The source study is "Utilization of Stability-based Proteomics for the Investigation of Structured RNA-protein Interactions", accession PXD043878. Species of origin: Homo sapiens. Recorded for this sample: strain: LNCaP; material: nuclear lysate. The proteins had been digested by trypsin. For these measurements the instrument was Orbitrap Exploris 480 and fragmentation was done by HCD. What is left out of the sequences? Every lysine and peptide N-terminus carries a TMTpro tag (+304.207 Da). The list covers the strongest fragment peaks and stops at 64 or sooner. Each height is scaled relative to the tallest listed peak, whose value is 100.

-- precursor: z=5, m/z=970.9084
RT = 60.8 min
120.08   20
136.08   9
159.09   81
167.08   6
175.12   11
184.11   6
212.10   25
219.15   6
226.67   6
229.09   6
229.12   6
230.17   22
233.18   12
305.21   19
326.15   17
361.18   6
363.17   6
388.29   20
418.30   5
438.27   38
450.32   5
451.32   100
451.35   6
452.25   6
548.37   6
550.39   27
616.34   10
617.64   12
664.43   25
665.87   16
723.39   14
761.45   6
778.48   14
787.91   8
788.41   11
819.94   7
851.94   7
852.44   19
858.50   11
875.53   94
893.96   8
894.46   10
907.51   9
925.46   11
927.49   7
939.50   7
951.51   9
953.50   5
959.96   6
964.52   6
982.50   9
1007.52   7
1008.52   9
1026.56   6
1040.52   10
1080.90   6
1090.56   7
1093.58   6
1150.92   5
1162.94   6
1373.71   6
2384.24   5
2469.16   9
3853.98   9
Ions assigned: 451.32 -> y1 +K; 550.39 -> y2 +V; 664.43 -> y3 +N; 778.48 -> y4 +N; 875.53 -> y5 +P; 438.27 -> y5(2+); 452.25 -> b1 +M(ox); 616.34 -> b5(2+); 665.87 -> b6(2+) +V; 723.39 -> b7(2+) +D; 787.91 -> b8(2+) +E; 851.94 -> b9(2+) +Q; 925.46 -> b10(2+) +M(ox); 761.45 -> y4-NH3; 858.50 -> y5-NH3; 184.11 -> int. PN-CO; 212.10 -> int. PN; 229.09 -> int. NN; 229.12 -> int. EV; 326.15 -> int. PNN; 120.08 -> imm. F; 136.08 -> imm. Y; 159.09 -> imm. W; 305.21 -> whole tag; 788.41 -> b8(2+) isotope
Putative IDs:
1. M(ox)SMKEVDEQM(ox)LNVQNKNSSYFVEWIPNNVK [0.85]
Modifications: oxidation on M1 and oxidation on M10
Elemental formula: C189[13C]28H345N45[15N]8O64S3
Monoisotopic mass: 4849.5235 Da
Precursor error: -3.7 ppm
Intensity explained: 65%
Observed mass: 4849.506 Da
Stretches of unproven order: S2-E5, L11-I25